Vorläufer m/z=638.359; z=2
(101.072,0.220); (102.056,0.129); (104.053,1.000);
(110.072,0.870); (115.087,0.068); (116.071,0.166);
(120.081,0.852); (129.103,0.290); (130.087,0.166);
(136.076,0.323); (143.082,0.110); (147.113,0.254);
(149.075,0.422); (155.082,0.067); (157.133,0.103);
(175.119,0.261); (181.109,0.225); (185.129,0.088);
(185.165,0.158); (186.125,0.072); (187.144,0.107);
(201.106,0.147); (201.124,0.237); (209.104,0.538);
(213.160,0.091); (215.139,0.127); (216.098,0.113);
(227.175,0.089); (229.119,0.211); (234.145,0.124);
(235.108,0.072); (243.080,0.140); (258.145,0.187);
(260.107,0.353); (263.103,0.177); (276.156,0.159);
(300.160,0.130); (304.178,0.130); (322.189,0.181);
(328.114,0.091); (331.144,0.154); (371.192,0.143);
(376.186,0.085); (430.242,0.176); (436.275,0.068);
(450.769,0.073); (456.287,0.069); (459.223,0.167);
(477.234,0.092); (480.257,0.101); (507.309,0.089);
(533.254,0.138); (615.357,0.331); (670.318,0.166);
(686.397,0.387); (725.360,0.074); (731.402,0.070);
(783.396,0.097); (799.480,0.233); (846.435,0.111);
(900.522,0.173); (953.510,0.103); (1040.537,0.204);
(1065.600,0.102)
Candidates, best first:
* FDITIAGKPTGR (prob. 0.99)
Mods: none; Chemical formula: C57H94N16O17; Share of listed intensity explained: 25%; Backbone bonds with an ion: 7 of 11; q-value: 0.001; Observed mass: 1274.703 Da; Peptide ends: one end was not made by the enzyme; Residues whose order the peaks leave open: F1-D2, G7-K8, P9-G11
Peaks accounted for: F immonium at 120.081, y(1) at 175.119, a(2) at 235.108, b(2) at 263.103, b(3) at 376.186, y(4) at 430.242, y(9)++ at 450.769, b(4)-H2O at 459.223, b(4) at 477.234, y(10)++ at 507.309, y(6) at 615.357, y(7) at 686.397, y(8) at 799.480, y(9) at 900.522

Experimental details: Digestion of the proteins employed trypsin. Ion dissociation was performed by HCD.